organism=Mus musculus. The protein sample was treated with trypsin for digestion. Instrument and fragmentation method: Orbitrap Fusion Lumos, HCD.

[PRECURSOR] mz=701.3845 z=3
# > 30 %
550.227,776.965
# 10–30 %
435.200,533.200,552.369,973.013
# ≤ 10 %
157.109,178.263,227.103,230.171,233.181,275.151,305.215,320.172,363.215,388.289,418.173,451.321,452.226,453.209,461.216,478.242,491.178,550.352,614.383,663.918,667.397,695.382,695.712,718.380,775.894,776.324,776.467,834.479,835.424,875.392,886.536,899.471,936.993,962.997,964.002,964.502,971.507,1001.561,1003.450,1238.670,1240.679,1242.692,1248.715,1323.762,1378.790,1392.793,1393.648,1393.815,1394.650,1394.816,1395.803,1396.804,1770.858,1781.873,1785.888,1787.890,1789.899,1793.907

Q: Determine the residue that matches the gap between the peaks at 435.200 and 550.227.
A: Here the gap is 115.027, a match for aspartate (D) with its residue mass of 115.027.

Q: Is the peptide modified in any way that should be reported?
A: Yes, the peptide is modified: a TMTpro tag on K9 and a TMTpro tag on K12.

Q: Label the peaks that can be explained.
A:
  451.321 y_1 +K[TMTpro]
  552.369 y_2 +T
  667.397 y_3 +D
  550.352 y_4²⁺ +K[TMTpro]
  614.383 y_5²⁺ +Q
  663.918 y_6²⁺ +V
  776.965 y_8²⁺ +PE
  834.479 y_9²⁺ +D
  320.172 b_2 +RY
  435.200 b_3 +D
  550.227 b_4 +D
  776.324 b_6 +PE
  875.392 b_7 +V
  1003.450 b_8 +Q
  718.380 b_9²⁺ +K[TMTpro]
  775.894 b_10²⁺ +D
  418.173 b_3-NH3
  533.200 b_4-NH3
  695.382 parent-H2O³⁺
  695.712 parent-NH3³⁺
  227.103 int. PE
  491.178 int. YDDP
  886.536 int. PEVQK[TMTpro]
  1001.561 int. PEVQK[TMTpro]D
  305.215 whole tag

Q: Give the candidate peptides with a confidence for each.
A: RYDDPEVQK[TMTpro]DTK[TMTpro], probability 0.99

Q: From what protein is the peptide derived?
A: Stress-70 protein, mitochondrial (Hspa9, P38647), residues 127 to 138.

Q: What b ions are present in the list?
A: b2, b3, b4, b6, b7, b8, b9 and b10.